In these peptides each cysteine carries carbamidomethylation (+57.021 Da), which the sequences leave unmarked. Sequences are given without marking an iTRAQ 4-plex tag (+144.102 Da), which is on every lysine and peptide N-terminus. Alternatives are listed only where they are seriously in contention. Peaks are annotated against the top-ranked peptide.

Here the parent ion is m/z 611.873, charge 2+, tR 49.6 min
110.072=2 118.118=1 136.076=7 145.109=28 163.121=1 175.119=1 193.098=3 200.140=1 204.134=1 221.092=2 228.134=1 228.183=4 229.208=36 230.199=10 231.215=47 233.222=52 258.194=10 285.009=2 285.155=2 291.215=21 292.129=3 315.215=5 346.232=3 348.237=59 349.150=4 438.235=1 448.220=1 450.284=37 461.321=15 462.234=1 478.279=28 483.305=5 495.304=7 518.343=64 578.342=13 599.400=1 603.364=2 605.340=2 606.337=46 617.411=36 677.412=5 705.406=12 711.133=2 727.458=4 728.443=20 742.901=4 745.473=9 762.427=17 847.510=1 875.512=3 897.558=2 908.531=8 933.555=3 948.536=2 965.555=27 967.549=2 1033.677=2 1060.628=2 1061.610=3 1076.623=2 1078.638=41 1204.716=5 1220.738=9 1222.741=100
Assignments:
136.076  Y immonium
145.109  whole tag
193.098  int(GY-CO)
200.140  int(QV-CO)
221.092  int(GY)
228.134  int(QV)
230.199  a1
258.194  b1
285.155  int(QVG)
291.215  y1
292.129  int(YQ)
315.215  b2
348.237  y2
349.150  int(GYQ)
448.220  int(GYQV)
450.284  a3
461.321  y3
478.279  b3
518.343  y4
578.342  a4
603.364  parent-NH3^2
606.337  b4
617.411  y5
677.412  a5
705.406  b5
728.443  y6-NH3
745.473  y6
762.427  b6
875.512  b7
908.531  y7
948.536  y8-NH3
965.555  y8
1222.741  parent
Candidate sequences:
1. LGYQVGIGK 99%
PTMs: only the fixed ones
Molecular formula: C51[13C]6H95N13[15N]2O14
Monoisotopic mass: 1221.7325 Da
Intensity explained: 71%
Observed mass: 1221.731 Da

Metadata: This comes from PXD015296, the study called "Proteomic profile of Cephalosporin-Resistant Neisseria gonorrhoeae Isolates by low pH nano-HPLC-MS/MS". organism=Neisseria gonorrhoeae. The study compares the whole-cell proteomes of three extended-spectrum cephalosporin-resistant Neisseria gonorrhoeae clinical isolates with the susceptible reference strain ATCC 49226 to explore resistance mechanisms. All four strains were labelled with iTRAQ 4plex, mixed, and fractionated by high-pH reversed-phase chromatography before low-pH nano-LC-MS/MS. The sample: material: cells; medium: GC agar; time: 20 h growth; extract: whole-cell lysate, tryptic peptides; itraq channels: reference strain ATCC 49226 (114) and three cephalosporin-resistant clinical isolates (115, 116, 117). The proteins were cleaved with trypsin. The mass spectrometer used for acquisition was Q Exactive.